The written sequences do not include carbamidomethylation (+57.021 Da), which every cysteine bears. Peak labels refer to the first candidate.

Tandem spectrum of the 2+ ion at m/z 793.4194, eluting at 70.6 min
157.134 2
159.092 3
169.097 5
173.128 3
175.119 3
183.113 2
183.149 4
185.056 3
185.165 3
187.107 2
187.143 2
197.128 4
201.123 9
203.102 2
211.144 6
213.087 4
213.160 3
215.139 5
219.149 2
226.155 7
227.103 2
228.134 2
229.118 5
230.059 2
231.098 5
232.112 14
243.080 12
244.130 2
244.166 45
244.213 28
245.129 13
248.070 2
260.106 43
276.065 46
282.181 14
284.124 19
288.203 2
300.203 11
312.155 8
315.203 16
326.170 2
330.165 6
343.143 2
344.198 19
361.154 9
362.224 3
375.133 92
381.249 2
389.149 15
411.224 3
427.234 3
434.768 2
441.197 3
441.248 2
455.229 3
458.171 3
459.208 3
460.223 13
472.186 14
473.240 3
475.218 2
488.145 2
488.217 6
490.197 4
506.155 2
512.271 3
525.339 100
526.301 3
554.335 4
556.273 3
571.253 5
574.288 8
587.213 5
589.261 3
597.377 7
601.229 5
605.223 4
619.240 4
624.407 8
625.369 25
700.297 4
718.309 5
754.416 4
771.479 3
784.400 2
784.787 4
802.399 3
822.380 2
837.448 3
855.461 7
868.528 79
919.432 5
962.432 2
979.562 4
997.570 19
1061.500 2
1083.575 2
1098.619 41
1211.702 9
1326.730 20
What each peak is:
ion	m/z
y2 +PK	244.166
y3 +A	315.203
y5 +PL	525.339
y6 +V	624.407
y7 +F	771.479
y8 +P	868.528
y8 2+	434.768
y9 +E	997.570
y10 +T	1098.619
y11 +I	1211.702
y12 +D	1326.730
b2 +VC	260.106
b3 +D	375.133
b4 +I	488.217
b5 +T	589.261
b6 +E	718.309
b8 +PF	962.432
b9 +V	1061.500
y2-H2O	226.155
y9-H2O	979.562
b5-H2O	571.253
b6-H2O	700.297
a2	232.112
a4	460.223
int. AP	169.097
int. PL-CO	183.149
int. IT-CO	187.143
int. VP	197.128
int. DI-CO	201.123
int. TE-CO	203.102
int. PL	211.144
int. TE-H2O	213.087
int. IT	215.139
int. EP	227.103
int. DI	229.118
int. TE	231.098
int. PF	245.129
int. CD-CO	248.070
int. CD	276.065
int. PLA	282.181
int. DIT-H2O	312.155
int. DIT	330.165
int. PFV	344.198
int. VPLA	381.249
int. CDI	389.149
int. PFVP	441.248
int. DITE	459.208
int. EPFV	473.240
int. TEPF	475.218
int. CDIT	490.197
int. PFVPL	554.335
int. PFVPLA	625.369
Best candidate: VCDITEPFVPLAPK
ID confidence: very strong
Modified residues: only the fixed ones
Formula: C73H116N16O21S
Precursor error: +1.3 ppm
Explained intensity: 77%
Backbone bonds with an ion: 10 of 13
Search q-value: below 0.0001
Protein: Protein transport protein Sec24, putative (EHI_048310, A0A8U0WPL7)
Protein positions: 344-357
Taxon: Entamoeba histolytica
Order not shown by the fragments: V1-C2, P10-L11, P13-K14

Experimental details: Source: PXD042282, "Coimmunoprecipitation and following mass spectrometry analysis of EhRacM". Origin (species): Entamoeba histolytica HM-1:IMSS. The sample: strain: HM-1:IMSS; material: trophozoites; genotype: empty vector (pEhEx-HA mock); treatment: DSP crosslinking; medium: BIS medium; extract: anti-HA co-immunoprecipitation eluate. Digestion protease: trypsin. Analysis was carried out on Orbitrap Fusion Lumos.